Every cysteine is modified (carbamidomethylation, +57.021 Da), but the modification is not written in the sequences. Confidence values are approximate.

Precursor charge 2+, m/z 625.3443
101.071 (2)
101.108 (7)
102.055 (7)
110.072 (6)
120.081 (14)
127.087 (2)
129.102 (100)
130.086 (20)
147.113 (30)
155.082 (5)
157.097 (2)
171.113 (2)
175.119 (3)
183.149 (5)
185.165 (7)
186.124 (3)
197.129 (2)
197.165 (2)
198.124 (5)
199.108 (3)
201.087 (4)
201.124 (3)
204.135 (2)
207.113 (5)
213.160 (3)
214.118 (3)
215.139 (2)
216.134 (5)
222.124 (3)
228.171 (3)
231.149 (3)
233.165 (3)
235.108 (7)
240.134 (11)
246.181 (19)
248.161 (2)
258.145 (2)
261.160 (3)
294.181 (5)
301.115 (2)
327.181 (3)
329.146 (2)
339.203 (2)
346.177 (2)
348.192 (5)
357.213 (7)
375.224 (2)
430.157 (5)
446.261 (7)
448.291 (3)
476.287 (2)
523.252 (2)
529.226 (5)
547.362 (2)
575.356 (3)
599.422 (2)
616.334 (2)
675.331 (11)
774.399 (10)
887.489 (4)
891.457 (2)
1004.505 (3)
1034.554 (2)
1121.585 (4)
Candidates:
1. KSFLVGGDAEVK | confident, 99%
Monoisotopic mass: 1248.6714 Da | Precursor error: +2.1 ppm | Cleavages seen: 9 of 11 | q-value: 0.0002 | Observed mass: 1248.674 Da
Fragment matches:
101.071 (2) "unassigned"
101.108 (7) "a1"
102.055 (7) "imm. E"
110.072 (6) "unassigned"
120.081 (14) "imm. F"
127.087 (2) "unassigned"
129.102 (100) "y1-H2O"
130.086 (20) "y1-NH3"
147.113 (30) "y1"
155.082 (5) "unassigned"
157.097 (2) "unassigned"
171.113 (2) "unassigned"
175.119 (3) "unassigned"
183.149 (5) "unassigned"
185.165 (7) "unassigned"
186.124 (3) "unassigned"
197.129 (2) "unassigned"
197.165 (2) "unassigned"
198.124 (5) "b2-H2O"
199.108 (3) "b2-NH3"
201.087 (4) "unassigned"
201.124 (3) "unassigned"
204.135 (2) "unassigned"
207.113 (5) "unassigned"
213.160 (3) "unassigned"
214.118 (3) "VGG internal"
215.139 (2) "unassigned"
216.134 (5) "b2"
222.124 (3) "unassigned"
228.171 (3) "y2-H2O"
231.149 (3) "unassigned"
233.165 (3) "unassigned"
235.108 (7) "unassigned"
240.134 (11) "unassigned"
246.181 (19) "y2"
248.161 (2) "unassigned"
258.145 (2) "unassigned"
261.160 (3) "unassigned"
294.181 (5) "unassigned"
301.115 (2) "GGDA internal"
327.181 (3) "unassigned"
329.146 (2) "VGGD internal"
339.203 (2) "unassigned"
346.177 (2) "b3-NH3"
348.192 (5) "SFL internal"
357.213 (7) "y3-H2O"
375.224 (2) "y3"
430.157 (5) "unassigned"
446.261 (7) "y4"
448.291 (3) "a4"
476.287 (2) "b4"
523.252 (2) "unassigned"
529.226 (5) "unassigned"
547.362 (2) "a5"
575.356 (3) "b5"
599.422 (2) "unassigned"
616.334 (2) "prec-H2O 2+"
675.331 (11) "y7"
774.399 (10) "y8"
887.489 (4) "y9"
891.457 (2) "unassigned"
1004.505 (3) "b10"
1034.554 (2) "y10"
1121.585 (4) "y11"

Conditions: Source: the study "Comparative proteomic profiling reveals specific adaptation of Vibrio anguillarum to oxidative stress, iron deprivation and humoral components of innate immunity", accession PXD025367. Species sampled: Vibrio anguillarum. The study examines how the fish pathogen Vibrio anguillarum adapts its proteome to conditions mimicking vibriosis: growth phase, oxidative stress, iron limitation and exposure to salmon serum (complement). Cell pellets and secretomes were profiled by label-free proteomics. Digest: trypsin. Spectra were acquired by HCD fragmentation; the instrument was Q Exactive.